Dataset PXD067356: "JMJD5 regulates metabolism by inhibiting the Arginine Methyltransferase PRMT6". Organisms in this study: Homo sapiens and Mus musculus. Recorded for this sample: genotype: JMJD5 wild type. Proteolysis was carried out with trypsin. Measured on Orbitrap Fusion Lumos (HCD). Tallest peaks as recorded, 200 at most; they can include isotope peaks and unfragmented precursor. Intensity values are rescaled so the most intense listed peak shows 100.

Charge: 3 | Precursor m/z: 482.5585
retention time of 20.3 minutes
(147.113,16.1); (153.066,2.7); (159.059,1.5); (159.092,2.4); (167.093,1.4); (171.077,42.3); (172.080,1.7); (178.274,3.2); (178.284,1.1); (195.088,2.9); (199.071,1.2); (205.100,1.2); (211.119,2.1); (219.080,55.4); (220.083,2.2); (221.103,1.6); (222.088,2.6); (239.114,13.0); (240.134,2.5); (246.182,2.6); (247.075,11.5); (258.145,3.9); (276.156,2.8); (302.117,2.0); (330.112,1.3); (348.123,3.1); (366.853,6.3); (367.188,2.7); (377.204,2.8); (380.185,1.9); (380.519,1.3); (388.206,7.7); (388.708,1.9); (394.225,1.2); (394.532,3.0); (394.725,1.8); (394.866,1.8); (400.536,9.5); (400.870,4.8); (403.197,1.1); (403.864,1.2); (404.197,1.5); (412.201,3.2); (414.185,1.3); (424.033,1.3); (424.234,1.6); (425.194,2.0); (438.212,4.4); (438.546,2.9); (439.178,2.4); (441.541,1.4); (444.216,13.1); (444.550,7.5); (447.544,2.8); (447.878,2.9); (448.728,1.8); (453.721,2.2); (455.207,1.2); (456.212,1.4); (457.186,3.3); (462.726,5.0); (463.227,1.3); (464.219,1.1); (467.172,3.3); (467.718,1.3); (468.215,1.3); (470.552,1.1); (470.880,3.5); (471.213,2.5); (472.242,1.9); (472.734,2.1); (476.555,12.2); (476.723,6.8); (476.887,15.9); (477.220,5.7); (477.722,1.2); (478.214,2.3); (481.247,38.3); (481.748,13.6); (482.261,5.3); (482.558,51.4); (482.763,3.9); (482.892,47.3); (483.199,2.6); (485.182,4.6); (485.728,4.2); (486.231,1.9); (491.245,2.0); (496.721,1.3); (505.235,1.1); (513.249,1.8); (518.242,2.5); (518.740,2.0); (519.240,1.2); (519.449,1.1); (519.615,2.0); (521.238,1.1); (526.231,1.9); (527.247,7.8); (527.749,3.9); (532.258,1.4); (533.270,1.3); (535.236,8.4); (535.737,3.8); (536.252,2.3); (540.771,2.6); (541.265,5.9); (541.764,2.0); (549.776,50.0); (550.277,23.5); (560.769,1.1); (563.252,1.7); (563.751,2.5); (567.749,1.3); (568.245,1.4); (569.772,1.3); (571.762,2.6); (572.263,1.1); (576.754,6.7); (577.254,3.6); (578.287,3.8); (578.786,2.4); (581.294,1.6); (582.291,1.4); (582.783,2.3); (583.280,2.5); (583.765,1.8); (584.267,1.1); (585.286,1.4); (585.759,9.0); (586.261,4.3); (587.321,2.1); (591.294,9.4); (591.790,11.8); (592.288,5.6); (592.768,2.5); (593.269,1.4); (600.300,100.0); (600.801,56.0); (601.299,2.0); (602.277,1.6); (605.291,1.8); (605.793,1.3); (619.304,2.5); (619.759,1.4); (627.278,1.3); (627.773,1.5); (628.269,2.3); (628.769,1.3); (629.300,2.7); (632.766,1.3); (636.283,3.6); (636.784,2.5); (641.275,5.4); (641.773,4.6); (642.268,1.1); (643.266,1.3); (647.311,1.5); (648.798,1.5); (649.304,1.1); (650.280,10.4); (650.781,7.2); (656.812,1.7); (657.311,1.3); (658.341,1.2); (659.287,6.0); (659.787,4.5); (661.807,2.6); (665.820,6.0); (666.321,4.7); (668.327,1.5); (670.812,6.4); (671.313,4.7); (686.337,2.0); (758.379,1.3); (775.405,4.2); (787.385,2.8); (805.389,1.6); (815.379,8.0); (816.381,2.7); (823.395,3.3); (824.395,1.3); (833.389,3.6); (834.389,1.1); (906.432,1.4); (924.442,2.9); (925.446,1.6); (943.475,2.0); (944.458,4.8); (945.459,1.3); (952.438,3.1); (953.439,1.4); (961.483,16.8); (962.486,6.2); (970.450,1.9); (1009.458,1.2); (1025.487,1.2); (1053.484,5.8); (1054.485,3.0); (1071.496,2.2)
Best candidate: DMTHWRQNTEK 99%
PTMs: none
Elemental formula: C60H92N20O20S
Monoisotopic mass: 1444.6517 Da
Error: +1.3 ppm
Bond coverage: 10 of 10
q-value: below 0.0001
Protein match: Dedicator of cytokinesis protein 7 (DOCK7, Q96N67)
Residues: 1447-1457
Taxon: Homo sapiens
Annotated peaks:
y1	147.113
immonium W	159.092
internal-TH-CO	211.119
a2	219.080
a2 13C	220.083
internal-TH-H2O	221.103
internal-TH	239.114
b2	247.075
y2-H2O	258.145
y2	276.156
b3-H2O	330.112
b3	348.123
y8 3+	366.853
y8 3+ 13C	367.188
y3	377.204
y6 2+	388.206
y6 2+ 13C	388.708
y9 3+	400.536
y9 3+ 13C	400.870
b6 2+	414.185
internal-THW	425.194
y10 3+	444.216
y10 3+ 13C	444.550
a4	457.186
b4-H2O	467.172
y7-H2O 2+	472.242
y7-NH3 2+	472.734
parent-H2O 3+	476.555
parent-NH3 3+	476.887
parent-NH3 3+ 13C	477.220
b7 2+	478.214
parent 3+	482.558
parent 3+ 13C	482.892
b4	485.182
y4	491.245
b8-H2O 2+	526.231
b8 2+	535.236
b8 2+ 13C	535.737
y8-H2O 2+	540.771
y8-NH3 2+	541.265
y8-NH3 2+ 13C	541.764
y8 2+	549.776
y8 2+ 13C	550.277
b9-H2O 2+	576.754
b9-H2O 2+ 13C	577.254
internal-THWR	581.294
internal-WRQN	585.286
b9 2+	585.759
b9 2+ 13C	586.261
y9-H2O 2+	591.294
y9-NH3 2+	591.790
y9-NH3 2+ 13C	592.288
y9 2+	600.300
y9 2+ 13C	600.801
y9 2+ 13C2	601.299
y5-NH3	602.277
y5	619.304
b10-H2O 2+	641.275
b10-H2O 2+ 13C	641.773
b10 2+	650.280
b10 2+ 13C	650.781
y10-H2O 2+	656.812
y10-H2O 2+ 13C	657.311
y10 2+	665.820
y10 2+ 13C	666.321
y6-NH3	758.379
y6	775.405
y7-H2O	943.475
y7-NH3	944.458
y7-NH3 13C	945.459
y7	961.483
y7 13C	962.486